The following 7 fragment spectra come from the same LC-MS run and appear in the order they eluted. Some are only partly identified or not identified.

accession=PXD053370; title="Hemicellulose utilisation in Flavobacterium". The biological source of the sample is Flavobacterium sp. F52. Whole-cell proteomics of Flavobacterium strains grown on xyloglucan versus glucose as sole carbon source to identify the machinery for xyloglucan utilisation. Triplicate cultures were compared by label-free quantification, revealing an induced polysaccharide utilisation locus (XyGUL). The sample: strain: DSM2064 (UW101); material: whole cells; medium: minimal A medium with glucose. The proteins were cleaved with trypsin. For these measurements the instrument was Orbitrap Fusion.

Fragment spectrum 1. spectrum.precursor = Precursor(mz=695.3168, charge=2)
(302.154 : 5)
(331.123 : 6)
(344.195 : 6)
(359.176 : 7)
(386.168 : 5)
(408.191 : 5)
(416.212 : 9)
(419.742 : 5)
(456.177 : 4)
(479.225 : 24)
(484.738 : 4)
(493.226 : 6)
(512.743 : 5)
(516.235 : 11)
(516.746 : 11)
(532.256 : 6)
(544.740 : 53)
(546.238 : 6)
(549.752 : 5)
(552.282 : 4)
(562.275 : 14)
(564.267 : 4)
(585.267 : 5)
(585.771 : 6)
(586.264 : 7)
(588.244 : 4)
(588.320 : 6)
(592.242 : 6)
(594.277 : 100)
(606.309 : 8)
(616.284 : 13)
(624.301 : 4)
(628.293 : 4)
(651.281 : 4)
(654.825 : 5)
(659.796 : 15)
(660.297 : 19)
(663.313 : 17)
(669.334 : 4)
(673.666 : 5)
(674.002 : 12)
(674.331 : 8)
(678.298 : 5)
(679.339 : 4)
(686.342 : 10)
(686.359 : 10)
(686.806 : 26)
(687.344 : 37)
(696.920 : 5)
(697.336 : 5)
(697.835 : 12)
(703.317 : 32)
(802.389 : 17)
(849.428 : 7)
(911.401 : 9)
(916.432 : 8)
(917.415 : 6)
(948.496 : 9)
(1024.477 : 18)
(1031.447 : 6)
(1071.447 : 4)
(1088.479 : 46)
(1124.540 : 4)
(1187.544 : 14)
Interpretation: AMVGNN(deam)VSHAM(ox)NK
Assignment confidence: 90%
Next best: AMVGN(deam)NVSHAM(ox)NK (10%)
The site of the modification is ambiguous.
Mass error: +1.0 ppm
Fragment annotation (best match): 302.15 [b3]; 344.20 [y3-CH4SO]; 359.18 [b4]; 386.17 [int(VGNN(deam))]; 408.19 [y3]; 479.23 [y4]; 512.74 [y10-CH4SO^2+]; 516.24 [y9^2+]; 544.74 [y10^2+]; 562.28 [y11-CH4SO^2+]; 585.27 [y11-H2O^2+]; 585.77 [y11-H2O^2+ isotope]; 588.24 [b6]; 594.28 [y11^2+]; 616.28 [y5]; 651.28 [y12-NH3^2+]; 659.80 [y12^2+]; 660.30 [y12^2+ isotope]; 663.31 [precursor-CH4SO^2+]; 686.81 [precursor-NH3^2+]; 703.32 [y6]; 802.39 [y7]; 911.40 [b9]; 917.42 [y8]; 1024.48 [y10-CH4SO]; 1031.45 [y9]; 1071.45 [y10-NH3]; 1088.48 [y10]; 1187.54 [y11]

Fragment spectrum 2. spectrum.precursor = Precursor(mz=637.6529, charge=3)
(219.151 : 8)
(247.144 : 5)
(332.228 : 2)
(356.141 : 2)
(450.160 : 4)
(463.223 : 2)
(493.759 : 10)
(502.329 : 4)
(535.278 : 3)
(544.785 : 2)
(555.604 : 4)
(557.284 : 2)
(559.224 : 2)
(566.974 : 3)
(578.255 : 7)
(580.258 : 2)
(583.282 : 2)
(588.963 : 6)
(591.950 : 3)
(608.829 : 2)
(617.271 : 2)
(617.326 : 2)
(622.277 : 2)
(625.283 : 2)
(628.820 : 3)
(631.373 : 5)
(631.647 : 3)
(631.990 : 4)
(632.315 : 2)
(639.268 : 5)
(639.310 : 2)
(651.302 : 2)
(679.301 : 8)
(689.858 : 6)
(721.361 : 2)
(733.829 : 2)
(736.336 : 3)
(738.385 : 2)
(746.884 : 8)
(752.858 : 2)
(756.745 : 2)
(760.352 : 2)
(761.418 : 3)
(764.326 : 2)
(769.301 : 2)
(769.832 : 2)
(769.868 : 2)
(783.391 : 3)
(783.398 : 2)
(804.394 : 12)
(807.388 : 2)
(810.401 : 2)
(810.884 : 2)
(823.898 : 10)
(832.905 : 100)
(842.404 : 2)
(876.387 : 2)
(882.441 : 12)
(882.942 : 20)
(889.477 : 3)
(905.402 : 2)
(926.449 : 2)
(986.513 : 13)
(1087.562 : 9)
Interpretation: FVGN(deam)NYKTPEEEGLKGK
Assignment confidence: 90%
Next best: FVGNN(deam)YKTPEEEGLKGK (10%)
The site of the modification is ambiguous.
Mass error: -2.8 ppm
Fragment annotation (best match): 219.15 [a2]; 247.14 [b2]; 332.23 [y3]; 450.16 [int(GN(deam)NY)]; 463.22 [b8^2+]; 493.76 [y9^2+]; 502.33 [y5]; 535.28 [y10-H2O^2+]; 555.60 [y15^3+]; 631.37 [y6]; 631.65 [precursor-H2O^3+]; 689.86 [y12^2+]; 733.83 [b13^2+]; 746.88 [y13^2+]; 804.39 [y14^2+]; 823.90 [y15-H2O^2+]; 832.91 [y15^2+]; 882.44 [y16^2+]; 882.94 [y16^2+ isotope]; 986.51 [y9]; 1087.56 [y10]

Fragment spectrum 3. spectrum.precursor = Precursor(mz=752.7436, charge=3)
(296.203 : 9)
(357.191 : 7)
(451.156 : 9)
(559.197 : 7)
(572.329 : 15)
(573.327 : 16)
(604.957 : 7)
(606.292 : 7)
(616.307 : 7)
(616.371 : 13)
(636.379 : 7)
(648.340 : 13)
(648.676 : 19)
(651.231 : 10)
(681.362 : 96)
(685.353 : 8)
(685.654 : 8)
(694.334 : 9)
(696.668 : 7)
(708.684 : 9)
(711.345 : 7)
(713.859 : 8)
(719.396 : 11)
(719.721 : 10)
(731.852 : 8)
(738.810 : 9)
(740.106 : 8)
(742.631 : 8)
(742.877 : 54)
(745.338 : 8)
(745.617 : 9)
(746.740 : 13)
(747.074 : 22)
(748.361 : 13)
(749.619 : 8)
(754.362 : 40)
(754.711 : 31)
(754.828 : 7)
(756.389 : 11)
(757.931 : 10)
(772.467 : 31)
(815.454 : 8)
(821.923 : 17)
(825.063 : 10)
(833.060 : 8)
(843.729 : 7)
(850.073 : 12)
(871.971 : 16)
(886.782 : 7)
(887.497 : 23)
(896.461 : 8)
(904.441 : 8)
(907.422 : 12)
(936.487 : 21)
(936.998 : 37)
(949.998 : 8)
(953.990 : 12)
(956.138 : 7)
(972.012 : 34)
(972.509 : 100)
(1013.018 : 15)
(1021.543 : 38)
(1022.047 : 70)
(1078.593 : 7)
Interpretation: TLVAENDELKKQN(deam)GVLTVQR
Assignment confidence: 90%
Mass error: -1.4 ppm
Fragment annotation: 572.33 [y10^2+]; 616.37 [y5]; 636.38 [y11^2+]; 648.34 [y17^3+]; 648.68 [y17^3+ isotope]; 681.36 [y18^3+]; 742.88 [b13^2+]; 746.74 [precursor-H2O^3+]; 747.07 [precursor-NH3^3+]; 772.47 [y7]; 871.97 [y15^2+]; 887.50 [y8]; 936.49 [y16^2+]; 972.01 [y17^2+]; 1013.02 [y18-NH3^2+]; 1021.54 [y18^2+]; 1022.05 [y18^2+ isotope]

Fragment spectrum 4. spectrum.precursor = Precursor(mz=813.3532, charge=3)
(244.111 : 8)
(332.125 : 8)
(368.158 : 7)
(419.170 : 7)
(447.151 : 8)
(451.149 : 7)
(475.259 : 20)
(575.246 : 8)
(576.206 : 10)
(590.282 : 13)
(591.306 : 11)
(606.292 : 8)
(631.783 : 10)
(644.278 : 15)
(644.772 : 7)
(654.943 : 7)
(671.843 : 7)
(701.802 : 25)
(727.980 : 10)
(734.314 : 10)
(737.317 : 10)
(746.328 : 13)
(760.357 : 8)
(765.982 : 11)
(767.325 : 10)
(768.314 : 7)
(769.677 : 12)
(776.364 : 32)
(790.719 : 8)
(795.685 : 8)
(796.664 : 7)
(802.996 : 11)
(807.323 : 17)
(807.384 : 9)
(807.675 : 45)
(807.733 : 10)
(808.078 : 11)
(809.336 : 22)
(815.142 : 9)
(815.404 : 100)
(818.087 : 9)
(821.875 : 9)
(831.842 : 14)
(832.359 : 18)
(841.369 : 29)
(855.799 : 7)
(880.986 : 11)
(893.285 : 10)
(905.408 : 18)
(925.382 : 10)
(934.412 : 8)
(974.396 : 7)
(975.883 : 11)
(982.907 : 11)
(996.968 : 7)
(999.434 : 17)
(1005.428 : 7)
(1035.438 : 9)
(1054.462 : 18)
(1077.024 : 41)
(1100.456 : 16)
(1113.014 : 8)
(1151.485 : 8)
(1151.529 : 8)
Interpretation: MAEDKNYLADHNMEWN(deam)GGSVR
Assignment confidence: 98%
Mass error: -2.0 ppm
Fragment annotation: 332.13 [b3]; 447.15 [b4]; 475.26 [y5]; 575.25 [b5]; 590.28 [y6]; 644.28 [y11^2+]; 644.77 [b11^2+]; 701.80 [b12^2+]; 737.32 [y13^2+]; 767.33 [b13^2+]; 776.36 [y7]; 807.68 [precursor-NH3^3+]; 831.84 [b14^2+]; 905.41 [y8]; 1151.49 [b10]

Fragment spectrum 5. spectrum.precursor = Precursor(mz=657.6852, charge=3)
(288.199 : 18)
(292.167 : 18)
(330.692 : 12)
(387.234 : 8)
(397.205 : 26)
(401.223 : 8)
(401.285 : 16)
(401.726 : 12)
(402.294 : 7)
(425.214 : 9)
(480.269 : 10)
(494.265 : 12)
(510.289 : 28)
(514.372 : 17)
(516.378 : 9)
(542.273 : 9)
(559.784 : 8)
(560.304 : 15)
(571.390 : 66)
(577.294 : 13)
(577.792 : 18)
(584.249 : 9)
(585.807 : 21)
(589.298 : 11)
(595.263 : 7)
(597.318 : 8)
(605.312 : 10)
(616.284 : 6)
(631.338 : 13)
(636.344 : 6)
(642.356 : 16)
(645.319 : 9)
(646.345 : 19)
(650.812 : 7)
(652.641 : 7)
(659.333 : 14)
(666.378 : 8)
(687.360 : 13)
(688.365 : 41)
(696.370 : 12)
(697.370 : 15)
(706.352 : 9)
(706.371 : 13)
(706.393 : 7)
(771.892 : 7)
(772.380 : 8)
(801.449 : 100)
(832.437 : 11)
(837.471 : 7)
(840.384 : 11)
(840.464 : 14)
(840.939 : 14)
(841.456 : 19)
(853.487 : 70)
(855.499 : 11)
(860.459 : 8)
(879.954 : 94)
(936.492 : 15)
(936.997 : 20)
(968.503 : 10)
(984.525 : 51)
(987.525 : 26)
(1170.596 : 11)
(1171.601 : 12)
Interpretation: YKPAEVLWMNGQ(-nh3)GILIR
Assignment confidence: 70%
Next best: YKPAEVLWMN(-nh3)GQGILIR (5%); something else (25%)
The site of the modification is ambiguous.
Fragment annotation (best match): 288.20 [y2]; 292.17 [b2]; 397.21 [int(PAEV)]; 401.22 [b7^2+]; 401.29 [y3]; 494.27 [b8^2+]; 510.29 [int(PAEVL)]; 514.37 [y4]; 559.78 [b9^2+]; 571.39 [y5]; 577.29 [y10-NH3^2+]; 577.79 [y10-NH3^2+ isotope]; 585.81 [y10^2+]; 589.30 [b5]; 642.36 [y11^2+]; 645.32 [b11^2+]; 688.37 [b6]; 696.37 [int(PAEVLW)]; 801.45 [b7]; 853.49 [y8]; 984.53 [y9]; 987.53 [b8]; 1170.60 [y10]; 1171.60 [y10 isotope]

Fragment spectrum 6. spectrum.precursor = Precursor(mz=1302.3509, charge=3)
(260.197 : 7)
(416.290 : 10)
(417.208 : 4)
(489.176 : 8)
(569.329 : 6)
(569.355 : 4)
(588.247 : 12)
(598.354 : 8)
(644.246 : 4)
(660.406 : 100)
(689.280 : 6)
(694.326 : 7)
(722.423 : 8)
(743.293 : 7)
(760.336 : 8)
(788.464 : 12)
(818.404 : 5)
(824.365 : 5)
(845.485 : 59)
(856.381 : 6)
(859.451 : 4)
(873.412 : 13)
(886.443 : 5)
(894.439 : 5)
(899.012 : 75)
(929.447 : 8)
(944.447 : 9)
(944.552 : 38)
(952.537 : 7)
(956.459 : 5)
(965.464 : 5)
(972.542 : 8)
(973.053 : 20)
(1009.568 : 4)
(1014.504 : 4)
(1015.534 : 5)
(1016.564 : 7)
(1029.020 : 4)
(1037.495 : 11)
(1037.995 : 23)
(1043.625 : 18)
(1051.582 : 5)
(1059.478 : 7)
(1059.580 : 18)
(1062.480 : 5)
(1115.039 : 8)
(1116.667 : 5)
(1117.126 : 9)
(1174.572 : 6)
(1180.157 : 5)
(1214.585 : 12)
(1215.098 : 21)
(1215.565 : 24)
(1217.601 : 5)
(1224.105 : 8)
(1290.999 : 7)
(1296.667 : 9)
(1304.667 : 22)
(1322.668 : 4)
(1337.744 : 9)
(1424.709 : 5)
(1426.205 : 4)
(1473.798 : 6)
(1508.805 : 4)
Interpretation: NENMVTALADGVSNLQISSFP(ox)GTVTLNAVVGQPFGVLK as its M+1 isotope
Assignment confidence: 90%
Fragment annotation: 260.20 [y2]; 416.29 [y4]; 489.18 [b4]; 588.25 [b5]; 660.41 [y6]; 743.29 [b7-NH3]; 760.34 [b7]; 788.46 [y7]; 845.49 [y8]; 856.38 [b8-NH3]; 873.41 [b8]; 944.45 [b9]; 944.55 [y9]; 1043.63 [y10]; 1059.48 [b10]; 1215.57 [b12]

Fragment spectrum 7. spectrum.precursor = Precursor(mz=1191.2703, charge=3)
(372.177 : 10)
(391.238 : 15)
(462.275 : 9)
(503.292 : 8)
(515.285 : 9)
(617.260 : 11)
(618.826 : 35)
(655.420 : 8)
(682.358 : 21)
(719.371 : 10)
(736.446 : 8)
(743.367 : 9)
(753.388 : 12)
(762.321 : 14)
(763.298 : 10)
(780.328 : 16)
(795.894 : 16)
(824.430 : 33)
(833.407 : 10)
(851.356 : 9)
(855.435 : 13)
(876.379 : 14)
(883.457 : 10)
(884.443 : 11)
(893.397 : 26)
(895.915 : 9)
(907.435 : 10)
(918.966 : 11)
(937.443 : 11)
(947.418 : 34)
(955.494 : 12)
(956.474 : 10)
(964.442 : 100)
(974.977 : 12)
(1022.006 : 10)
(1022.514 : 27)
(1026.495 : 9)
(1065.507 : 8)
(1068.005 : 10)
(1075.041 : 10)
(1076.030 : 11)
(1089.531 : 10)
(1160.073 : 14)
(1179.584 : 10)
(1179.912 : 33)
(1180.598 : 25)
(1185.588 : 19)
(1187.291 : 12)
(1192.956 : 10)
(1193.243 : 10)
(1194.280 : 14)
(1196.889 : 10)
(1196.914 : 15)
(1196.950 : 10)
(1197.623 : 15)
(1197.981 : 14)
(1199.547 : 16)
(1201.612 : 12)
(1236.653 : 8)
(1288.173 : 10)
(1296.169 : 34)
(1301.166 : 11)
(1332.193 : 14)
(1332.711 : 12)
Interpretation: EEIMNYLAP(ox)LGPVYQAGTLSGNPLAMAAGYAMLK as its M+1 isotope
Assignment confidence: 35%
Next best: EEIMNYLAPLGP(ox)VYQAGTLSGNPLAMAAGYAMLK as its M+1 isotope (35%); EEIMNYLAPLGPVYQAGTLSGNPLAM(ox)AAGYAMLK as its M+1 isotope (15%)
The site of the modification is ambiguous.
Fragment annotation (best match): 372.18 [b3]; 391.24 [y3]; 462.28 [y4]; 617.26 [b5]; 618.83 [y12^2+]; 682.36 [y6]; 753.39 [y7]; 762.32 [b6-H2O]; 763.30 [b6-NH3]; 780.33 [b6]; 795.89 [y16-NH3^2+]; 824.43 [y8]; 876.38 [b7-NH3]; 883.46 [y18^2+]; 893.40 [b7]; 918.97 [y19^2+]; 947.42 [b8-NH3]; 964.44 [b8]; 1026.50 [y10]; 1236.65 [y12]